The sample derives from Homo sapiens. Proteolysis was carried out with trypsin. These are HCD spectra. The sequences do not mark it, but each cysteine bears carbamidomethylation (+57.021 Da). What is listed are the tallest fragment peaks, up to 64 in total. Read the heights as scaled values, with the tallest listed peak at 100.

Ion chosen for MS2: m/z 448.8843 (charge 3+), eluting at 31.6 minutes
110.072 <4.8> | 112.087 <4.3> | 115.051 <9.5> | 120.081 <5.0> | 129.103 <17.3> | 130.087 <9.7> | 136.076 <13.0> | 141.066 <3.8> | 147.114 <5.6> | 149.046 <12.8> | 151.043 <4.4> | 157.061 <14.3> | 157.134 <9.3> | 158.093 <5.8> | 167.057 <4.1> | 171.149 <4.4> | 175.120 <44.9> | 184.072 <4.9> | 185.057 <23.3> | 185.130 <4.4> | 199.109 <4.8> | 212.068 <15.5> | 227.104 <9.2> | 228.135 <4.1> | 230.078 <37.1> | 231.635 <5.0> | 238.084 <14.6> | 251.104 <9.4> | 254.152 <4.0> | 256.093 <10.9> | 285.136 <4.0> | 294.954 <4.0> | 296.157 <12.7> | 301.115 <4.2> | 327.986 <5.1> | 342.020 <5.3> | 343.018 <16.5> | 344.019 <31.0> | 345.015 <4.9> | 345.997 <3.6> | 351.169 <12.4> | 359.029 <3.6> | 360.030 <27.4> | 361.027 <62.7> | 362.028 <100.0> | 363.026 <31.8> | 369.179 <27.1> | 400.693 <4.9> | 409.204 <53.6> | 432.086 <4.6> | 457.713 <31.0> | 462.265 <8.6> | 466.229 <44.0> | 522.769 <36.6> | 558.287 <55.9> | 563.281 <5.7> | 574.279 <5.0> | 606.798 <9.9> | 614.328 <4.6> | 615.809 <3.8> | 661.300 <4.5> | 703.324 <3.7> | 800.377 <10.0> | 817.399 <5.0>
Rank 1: NN(+0.98)ALNPEEMRR
Reliability: 0.70
Lower-ranked matches: N(+0.98)NALNPEEMRR (confidence 0.30)
Explained peaks (top candidate):
m/z 112.087: immonium R-NH3
m/z 157.134: int AL-CO
m/z 158.093: y1-NH3
m/z 175.120: y1
m/z 185.130: int AL
m/z 199.109: int PE-CO
m/z 212.068: b2-H2O
m/z 227.104: int PE
m/z 228.135: int LN
m/z 230.078: b2
m/z 231.635: y3++
m/z 296.157: y4++
m/z 301.115: b3
m/z 400.693: y6-NH3++
m/z 409.204: y6++
m/z 457.713: y7-NH3++
m/z 462.265: y3
m/z 466.229: y7++
m/z 522.769: y8++
m/z 558.287: y9++
m/z 574.279: y4-NH3
m/z 606.798: y10-H2O++
m/z 703.324: y5-NH3
m/z 800.377: y6-NH3
m/z 817.399: y6